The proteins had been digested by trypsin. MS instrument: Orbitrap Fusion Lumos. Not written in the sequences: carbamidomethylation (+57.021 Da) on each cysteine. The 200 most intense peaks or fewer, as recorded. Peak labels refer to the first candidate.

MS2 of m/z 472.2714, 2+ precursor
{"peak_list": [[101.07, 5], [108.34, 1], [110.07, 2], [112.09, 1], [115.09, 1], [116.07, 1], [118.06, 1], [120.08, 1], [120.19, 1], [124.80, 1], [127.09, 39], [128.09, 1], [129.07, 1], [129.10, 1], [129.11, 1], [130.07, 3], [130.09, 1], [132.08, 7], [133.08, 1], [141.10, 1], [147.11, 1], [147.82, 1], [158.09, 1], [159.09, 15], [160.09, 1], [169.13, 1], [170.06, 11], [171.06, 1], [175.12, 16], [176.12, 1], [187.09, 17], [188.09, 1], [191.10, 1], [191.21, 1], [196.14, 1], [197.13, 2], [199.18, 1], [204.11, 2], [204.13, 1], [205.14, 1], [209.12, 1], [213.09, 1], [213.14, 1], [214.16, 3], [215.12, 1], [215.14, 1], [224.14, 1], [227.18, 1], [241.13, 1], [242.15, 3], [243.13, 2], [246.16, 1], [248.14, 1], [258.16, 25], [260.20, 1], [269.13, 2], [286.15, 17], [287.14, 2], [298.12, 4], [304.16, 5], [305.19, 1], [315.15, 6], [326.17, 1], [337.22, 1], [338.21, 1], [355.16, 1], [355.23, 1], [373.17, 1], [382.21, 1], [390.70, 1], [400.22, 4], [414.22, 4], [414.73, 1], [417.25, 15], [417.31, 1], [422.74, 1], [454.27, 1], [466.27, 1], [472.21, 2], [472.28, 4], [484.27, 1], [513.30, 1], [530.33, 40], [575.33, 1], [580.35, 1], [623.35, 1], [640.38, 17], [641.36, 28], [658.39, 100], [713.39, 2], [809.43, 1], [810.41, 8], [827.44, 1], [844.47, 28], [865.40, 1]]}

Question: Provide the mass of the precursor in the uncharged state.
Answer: Mass (neutral) 942.528 Da, computed as (m/z − 1.00728) × 2.

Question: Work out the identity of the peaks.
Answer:
- immonium Q, 101.07
- immonium R-NH3, 112.09
- y(1)-NH3, 158.09
- immonium W, 159.09
- immonium W 13C, 160.09
- y(1), 175.12
- y(1) 13C, 176.12
- int. IL-CO, 199.18
- int. QI-CO, 214.16
- int. LE-CO, 215.14
- int. IL, 227.18
- int. QI, 242.15
- int. LE, 243.13
- a(2), 258.16
- b(2), 286.15
- y(2)-NH3, 287.14
- y(2), 304.16
- int. WQ, 315.15
- int. QIL, 355.23
- y(3)-NH3, 400.22
- b(3), 414.22
- y(3), 417.25
- y(6)++, 422.74
- int. QILE, 484.27
- y(4)-NH3, 513.30
- y(4), 530.33
- b(5)-NH3, 623.35
- b(5), 640.38
- y(5)-NH3, 641.36
- y(5), 658.39
- y(6)-NH3, 827.44
- y(6), 844.47

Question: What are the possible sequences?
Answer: VWQILER (99%)

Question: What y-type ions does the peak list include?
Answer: y1, y2, y3, y4, y5 and y6.